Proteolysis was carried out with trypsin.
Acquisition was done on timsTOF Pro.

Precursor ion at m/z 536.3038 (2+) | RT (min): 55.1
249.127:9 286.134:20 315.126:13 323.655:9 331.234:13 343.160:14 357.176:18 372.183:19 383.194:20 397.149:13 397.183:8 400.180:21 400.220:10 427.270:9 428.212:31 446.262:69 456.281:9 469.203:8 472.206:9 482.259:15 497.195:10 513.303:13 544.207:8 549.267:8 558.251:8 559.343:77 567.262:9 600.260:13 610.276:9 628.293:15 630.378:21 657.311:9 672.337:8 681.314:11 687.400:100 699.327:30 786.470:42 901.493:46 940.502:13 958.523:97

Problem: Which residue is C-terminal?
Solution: That is lysine (K).

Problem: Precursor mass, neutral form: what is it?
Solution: 1070.593 Da, where the mass equals 2 times (m/z − 1.00728).

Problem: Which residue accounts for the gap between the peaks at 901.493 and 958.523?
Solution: It works out to 57.030, which fits glycine (G) (residue mass 57.021).

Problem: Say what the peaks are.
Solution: 286.134: b3 | 331.234: y3 | 343.160: internal DVGA | 357.176: internal GALD | 446.262: y4 | 559.343: y5 | 630.378: y6 | 687.400: y7 | 786.470: y8 | 901.493: y9 | 940.502: y10-H2O | 958.523: y10

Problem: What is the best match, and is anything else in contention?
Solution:
  IGDVGALDALK	99%

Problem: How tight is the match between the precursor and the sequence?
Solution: Computed m/z 536.3059, giving -3.8 ppm error.

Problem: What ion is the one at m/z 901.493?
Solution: m/z 901.493 is identified as y9, representing the last 9 residues (DVGALDALK), charge 1+.

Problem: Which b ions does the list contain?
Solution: b3.